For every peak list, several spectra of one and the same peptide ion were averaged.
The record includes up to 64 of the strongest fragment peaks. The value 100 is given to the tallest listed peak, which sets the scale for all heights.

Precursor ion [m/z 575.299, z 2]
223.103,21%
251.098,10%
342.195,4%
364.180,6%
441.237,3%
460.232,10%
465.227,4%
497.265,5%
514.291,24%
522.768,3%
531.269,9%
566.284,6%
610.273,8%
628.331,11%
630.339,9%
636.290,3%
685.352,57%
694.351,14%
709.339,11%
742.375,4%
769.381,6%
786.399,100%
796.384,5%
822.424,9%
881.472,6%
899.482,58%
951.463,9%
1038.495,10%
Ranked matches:
1. SYLTGNPEIR | 0.99
Modifications: none
Molecular formula: C50H80N14O17
Monoisotopic mass: 1148.5826 Da
Backbone bonds with an ion: 5 of 9
Matched peaks:
- a2, 223.103
- b2, 251.098
- b3, 364.180
- y8-H2O(2+), 441.237
- b4, 465.227
- y4-NH3, 497.265
- y4, 514.291
- y9-H2O(2+), 522.768
- p-H2O(2+), 566.284
- y5, 628.331
- b6, 636.290
- y6, 685.352
- y7, 786.399
- y8-H2O, 881.472
- y8, 899.482

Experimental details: Organism(s): Zea mays. Precursor fragmentation: CID.